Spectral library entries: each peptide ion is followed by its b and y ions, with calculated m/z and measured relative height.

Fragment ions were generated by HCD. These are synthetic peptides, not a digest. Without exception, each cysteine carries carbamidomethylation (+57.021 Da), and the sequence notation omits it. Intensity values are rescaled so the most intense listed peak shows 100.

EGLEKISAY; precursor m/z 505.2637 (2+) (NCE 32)
182.081	100	y1+
187.071	11	b2+
253.118	20	y2+
300.155	3	b3+
429.198	2	b4+
581.329	17	y5+
670.377	3	b6+
710.372	16	y6+
757.409	5	b7+
823.456	4	y7+
828.446	5	b8+
880.477	3	y8+

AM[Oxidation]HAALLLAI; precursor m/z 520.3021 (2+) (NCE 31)
132.102	34	y1+
203.139	43	y2+
306.152	2	b6++
316.223	3	y3+
356.139	6	b3+
362.694	11	b7++
419.236	6	b8++
427.176	12	b4+
498.213	19	b5+
611.297	51	b6+
724.381	100	b7+
837.465	29	b8+
908.502	10	b9+

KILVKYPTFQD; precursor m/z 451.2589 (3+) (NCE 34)
134.045	100	y1+
242.186	9	b2+
262.103	7	y2+
355.270	10	b3+
373.252	6	b6++
421.779	2	b7++
454.339	17	b4+
472.302	11	b8++
545.837	3	b9++
582.434	3	b5+
745.497	5	b6+

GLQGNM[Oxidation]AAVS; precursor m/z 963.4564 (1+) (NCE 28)
171.113	7	b2+
299.171	17	b3+
356.193	8	b4+
470.236	16	b5+
494.228	19	y5+
608.271	8	y6+
617.271	64	b6+
665.292	9	y7+
688.308	72	b7+
759.345	99	b8+
793.351	21	y8+
858.414	100	b9+
906.435	1	y9+